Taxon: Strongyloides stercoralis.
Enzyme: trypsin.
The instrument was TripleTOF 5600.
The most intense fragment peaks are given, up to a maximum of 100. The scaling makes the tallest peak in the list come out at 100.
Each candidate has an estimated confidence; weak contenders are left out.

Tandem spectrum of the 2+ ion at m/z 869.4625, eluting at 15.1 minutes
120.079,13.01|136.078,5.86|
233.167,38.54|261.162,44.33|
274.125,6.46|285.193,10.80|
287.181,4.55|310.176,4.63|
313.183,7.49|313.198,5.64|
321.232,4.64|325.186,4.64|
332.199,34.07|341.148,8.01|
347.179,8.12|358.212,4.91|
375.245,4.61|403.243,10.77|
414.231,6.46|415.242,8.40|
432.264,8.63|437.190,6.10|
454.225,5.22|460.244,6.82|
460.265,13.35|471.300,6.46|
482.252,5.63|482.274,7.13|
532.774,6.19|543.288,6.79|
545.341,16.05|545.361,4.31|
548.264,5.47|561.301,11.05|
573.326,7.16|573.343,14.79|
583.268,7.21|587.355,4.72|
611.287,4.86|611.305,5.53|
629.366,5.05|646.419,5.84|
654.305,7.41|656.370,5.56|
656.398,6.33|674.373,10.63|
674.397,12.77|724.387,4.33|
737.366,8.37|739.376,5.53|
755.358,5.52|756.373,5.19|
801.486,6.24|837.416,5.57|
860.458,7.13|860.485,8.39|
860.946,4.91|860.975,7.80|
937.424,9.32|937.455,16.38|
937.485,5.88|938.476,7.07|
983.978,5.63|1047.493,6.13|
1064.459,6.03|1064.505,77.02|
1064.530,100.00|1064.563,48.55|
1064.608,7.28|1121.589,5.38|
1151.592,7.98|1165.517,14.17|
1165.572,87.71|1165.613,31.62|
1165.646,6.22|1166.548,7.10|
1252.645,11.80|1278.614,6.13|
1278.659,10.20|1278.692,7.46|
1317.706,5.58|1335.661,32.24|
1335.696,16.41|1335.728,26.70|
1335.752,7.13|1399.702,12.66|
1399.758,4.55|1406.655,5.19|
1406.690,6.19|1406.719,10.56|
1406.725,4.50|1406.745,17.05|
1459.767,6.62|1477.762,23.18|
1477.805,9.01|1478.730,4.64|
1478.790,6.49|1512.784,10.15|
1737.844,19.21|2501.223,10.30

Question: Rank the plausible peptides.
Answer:
* FIAAGLTPENLEATYK [very strong]

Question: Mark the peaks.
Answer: y2 +YK at 310.176, y4 +AT at 482.252, y5 +E at 611.305, y6 +L at 724.387, y9 +PEN at 1064.530, y9++ at 532.774, y10 +T at 1165.572, y11 +L at 1278.659, y12 +G at 1335.696, y13 +A at 1406.719, y14 +A at 1477.762, y14++ at 739.376, b2 +FI at 261.162, b3 +A at 332.199, b6 +AGL at 573.343, b7 +T at 674.397, y9-NH3 at 1047.493, y14-H2O at 1459.767, b7-H2O at 656.370, a2 at 233.167, p-H2O++ at 860.458, p-NH3++ at 860.946, internal-PEN at 341.148, F immonium at 120.079, Y immonium at 136.078

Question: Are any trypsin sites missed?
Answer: It has none.